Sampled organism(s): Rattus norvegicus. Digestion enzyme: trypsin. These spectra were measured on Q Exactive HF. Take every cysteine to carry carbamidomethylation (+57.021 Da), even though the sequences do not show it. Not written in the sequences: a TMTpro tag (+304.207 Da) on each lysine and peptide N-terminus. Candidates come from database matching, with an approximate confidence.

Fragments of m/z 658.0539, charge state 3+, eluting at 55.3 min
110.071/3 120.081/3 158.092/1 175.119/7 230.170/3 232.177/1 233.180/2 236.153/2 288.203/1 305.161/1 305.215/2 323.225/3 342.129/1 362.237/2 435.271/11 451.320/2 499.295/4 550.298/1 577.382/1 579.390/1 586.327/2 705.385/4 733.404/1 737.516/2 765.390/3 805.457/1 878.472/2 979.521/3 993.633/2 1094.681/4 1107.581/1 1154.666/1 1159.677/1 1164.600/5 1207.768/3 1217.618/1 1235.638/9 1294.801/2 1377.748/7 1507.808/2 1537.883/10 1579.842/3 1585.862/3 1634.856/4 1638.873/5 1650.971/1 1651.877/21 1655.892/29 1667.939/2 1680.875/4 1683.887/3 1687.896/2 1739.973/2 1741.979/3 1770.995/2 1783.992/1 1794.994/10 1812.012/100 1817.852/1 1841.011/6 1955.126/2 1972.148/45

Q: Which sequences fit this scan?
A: KAGQTLSQDLFR (confidence 99%)

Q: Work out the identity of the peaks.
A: 175.119 y1, 435.271 y3, 550.298 y4, 765.390 y6, 878.472 y7, 979.521 y8, 1107.581 y9, 1164.600 y10, 1235.638 y11, 737.516 b1, 993.633 b4, 1094.681 b5, 1207.768 b6, 1294.801 b7, 1537.883 b9, 1650.971 b10, 158.092 y1-NH3, 305.161 y2-NH3, 1217.618 y11-H2O, 1972.148 precursor, 120.081 immonium F, 305.215 whole tag